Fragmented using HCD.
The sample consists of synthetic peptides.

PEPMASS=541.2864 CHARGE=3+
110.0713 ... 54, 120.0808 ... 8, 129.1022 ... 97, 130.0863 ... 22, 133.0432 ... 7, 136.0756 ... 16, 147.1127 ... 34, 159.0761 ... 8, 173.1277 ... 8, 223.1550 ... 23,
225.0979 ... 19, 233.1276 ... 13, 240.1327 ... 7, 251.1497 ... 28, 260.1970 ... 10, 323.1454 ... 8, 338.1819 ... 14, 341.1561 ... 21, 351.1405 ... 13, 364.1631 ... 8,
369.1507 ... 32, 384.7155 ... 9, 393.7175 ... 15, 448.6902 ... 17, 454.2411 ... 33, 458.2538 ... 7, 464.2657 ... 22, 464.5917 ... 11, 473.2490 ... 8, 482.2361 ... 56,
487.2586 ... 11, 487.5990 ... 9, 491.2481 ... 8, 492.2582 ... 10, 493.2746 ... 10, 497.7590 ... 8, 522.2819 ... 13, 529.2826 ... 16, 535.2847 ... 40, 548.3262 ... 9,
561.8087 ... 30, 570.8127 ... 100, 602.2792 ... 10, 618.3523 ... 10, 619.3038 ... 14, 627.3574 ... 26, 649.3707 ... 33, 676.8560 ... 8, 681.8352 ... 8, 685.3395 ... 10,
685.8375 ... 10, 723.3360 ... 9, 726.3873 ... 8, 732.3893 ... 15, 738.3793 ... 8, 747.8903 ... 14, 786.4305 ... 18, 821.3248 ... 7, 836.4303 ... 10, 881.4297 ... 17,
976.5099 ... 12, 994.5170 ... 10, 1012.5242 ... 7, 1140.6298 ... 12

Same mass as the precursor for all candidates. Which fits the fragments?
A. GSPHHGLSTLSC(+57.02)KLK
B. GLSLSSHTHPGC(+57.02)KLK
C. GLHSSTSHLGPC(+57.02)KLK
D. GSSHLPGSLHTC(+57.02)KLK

It's D: GSSHLPGSLHTC(+57.02)KLK. How many b and y ions match? 5 for A, 7 for B, 9 for C and 16 for D.

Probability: 99%
Ion assignments: y(1) at 147.1127, y(2) at 260.1970, y(4) at 548.3262, y(5) at 649.3707, y(6) at 786.4305, y(6)(2+) at 393.7175, y(9)(2+) at 522.2819, y(10) at 1140.6298, y(10)(2+) at 570.8127, y(11)(2+) at 627.3574, b(4) at 369.1507, b(5) at 482.2361, b(8) at 723.3360, b(9) at 836.4303, b(13)(2+) at 681.8352, b(14)(2+) at 738.3793, y(1)-H2O at 129.1022, y(1)-NH3 at 130.0863, y(6)-H2O(2+) at 384.7155, y(10)-H2O(2+) at 561.8087, y(11)-H2O(2+) at 618.3523, b(4)-H2O at 351.1405, a(4) at 341.1561, a(5) at 454.2411, prec-H2O(3+) at 535.2847, int(HL-CO) at 223.1550, int(SH) at 225.0979, int(HL) at 251.1497, int(SHL) at 338.1819, int(PGSLH) at 492.2582, imm H at 110.0713, imm C(cam) at 133.0432